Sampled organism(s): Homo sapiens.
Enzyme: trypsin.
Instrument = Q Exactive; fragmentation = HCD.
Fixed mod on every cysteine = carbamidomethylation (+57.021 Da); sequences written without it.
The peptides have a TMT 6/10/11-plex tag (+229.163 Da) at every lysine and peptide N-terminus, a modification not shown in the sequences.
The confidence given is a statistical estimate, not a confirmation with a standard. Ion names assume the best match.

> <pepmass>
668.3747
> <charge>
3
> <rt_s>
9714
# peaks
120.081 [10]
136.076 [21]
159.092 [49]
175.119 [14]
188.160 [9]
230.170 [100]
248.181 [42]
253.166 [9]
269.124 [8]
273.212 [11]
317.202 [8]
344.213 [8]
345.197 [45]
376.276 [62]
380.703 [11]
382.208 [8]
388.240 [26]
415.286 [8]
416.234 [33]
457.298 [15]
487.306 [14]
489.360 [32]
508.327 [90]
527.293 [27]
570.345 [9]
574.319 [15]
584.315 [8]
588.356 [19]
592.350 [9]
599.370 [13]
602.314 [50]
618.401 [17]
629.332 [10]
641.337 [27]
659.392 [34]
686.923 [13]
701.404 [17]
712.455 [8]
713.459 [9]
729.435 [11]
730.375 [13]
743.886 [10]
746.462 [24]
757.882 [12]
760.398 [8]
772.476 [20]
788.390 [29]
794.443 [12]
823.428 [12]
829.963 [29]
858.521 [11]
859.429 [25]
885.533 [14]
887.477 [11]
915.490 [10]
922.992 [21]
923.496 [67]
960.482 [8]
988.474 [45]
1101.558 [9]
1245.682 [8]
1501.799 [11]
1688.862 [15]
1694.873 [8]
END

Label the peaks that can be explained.
376.276 (y1) | 489.360 (y2) | 618.401 (y3) | 746.462 (y4) | 508.327 (y6²⁺) | 701.404 (y9²⁺) | 794.443 (y10²⁺) | 829.963 (y11²⁺) | 345.197 (b1) | 416.234 (b2) | 602.314 (b3) | 788.390 (b4) | 859.429 (b5) | 988.474 (b6) | 1101.558 (b7) | 629.332 (b8²⁺) | 757.882 (b10²⁺) | 729.435 (y4-NH3) | 885.533 (y5-NH3) | 317.202 (a1) | 388.240 (a2) | 574.319 (a3) | 760.398 (a4) | 960.482 (a6) | 527.293 (internal EIRQ) | 159.092 (Imm-W) | 230.170 (cleaved tag)

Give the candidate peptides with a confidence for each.
DAWWAEIRQEIK, 99%